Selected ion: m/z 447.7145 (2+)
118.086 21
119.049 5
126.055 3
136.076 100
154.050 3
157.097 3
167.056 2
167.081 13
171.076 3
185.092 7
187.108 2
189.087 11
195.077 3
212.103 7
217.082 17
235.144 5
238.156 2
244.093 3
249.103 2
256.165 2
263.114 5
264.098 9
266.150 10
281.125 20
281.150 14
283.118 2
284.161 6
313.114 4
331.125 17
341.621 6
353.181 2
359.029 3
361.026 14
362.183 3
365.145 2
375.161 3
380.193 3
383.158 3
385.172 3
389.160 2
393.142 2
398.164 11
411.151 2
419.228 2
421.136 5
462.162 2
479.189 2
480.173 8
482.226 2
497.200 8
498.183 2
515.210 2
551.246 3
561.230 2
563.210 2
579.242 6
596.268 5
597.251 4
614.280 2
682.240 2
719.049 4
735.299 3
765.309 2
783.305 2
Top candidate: SENPSVYV - 0.99
PTMs: none
Calculated mass: 893.4131 Da
Precursor mass error: +1.5 ppm
Intensity explained: 61%
Organism: Homo sapiens
Interpreted peaks: 136.076 [imm(Y)], 118.086 [y1], 331.125 [b3], 217.082 [b2], 281.150 [y2], 167.081 [PS-H2O internal], 189.087 [a2], 266.150 [PSV-H2O internal], 497.200 [b5-H2O], 185.092 [PS internal], 212.103 [NP internal], 284.161 [PSV internal], 596.268 [b6-H2O], 597.251 [b6-NH3], 313.114 [b3-H2O], 157.097 [PS-CO internal], 244.093 [EN internal], 498.183 [b5-NH3], 515.210 [b5], 614.280 [b6], 411.151 [b4-NH3], 187.108 [SV internal]

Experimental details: organism=Homo sapiens. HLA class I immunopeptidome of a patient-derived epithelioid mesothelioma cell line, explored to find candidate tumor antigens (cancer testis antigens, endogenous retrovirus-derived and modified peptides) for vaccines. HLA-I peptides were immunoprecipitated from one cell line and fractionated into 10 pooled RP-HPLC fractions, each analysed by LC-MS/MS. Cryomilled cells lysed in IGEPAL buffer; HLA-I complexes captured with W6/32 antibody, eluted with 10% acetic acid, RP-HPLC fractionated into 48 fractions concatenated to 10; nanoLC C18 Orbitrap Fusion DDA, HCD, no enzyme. The peptides under study were measured in the absence of a protease digestion step. Which instrument? Orbitrap Fusion.